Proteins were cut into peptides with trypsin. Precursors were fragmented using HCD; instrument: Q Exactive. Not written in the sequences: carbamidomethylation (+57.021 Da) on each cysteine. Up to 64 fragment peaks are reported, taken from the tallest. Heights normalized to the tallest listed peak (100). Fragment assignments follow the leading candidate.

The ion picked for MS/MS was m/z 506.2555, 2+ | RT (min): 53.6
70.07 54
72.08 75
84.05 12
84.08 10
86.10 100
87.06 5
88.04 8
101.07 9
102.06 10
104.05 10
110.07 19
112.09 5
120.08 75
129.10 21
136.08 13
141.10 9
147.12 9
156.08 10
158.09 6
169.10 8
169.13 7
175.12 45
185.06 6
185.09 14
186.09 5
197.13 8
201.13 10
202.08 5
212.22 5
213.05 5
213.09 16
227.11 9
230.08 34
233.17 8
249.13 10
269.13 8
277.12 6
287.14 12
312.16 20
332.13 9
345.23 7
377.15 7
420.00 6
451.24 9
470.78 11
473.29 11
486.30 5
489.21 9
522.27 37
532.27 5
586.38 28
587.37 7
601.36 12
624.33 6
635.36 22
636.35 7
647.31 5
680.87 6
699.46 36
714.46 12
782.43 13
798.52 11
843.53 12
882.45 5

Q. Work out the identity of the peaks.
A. 86.10 is imm L/I; 120.08 is imm F; 175.12 is y1; 522.27 is y4; 230.08 is b2; 635.36 is y5; 782.43 is y6; 84.05 is imm E-18; 287.14 is y2-17; 102.06 is imm E; 451.24 is y3; 88.04 is a1; 377.15 is b3; 158.09 is y1-17; 202.08 is a2; 87.06 is imm N; 213.05 is b2-17; 112.09 is imm R-17

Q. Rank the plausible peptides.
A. DNFLAFER (prob. 95%)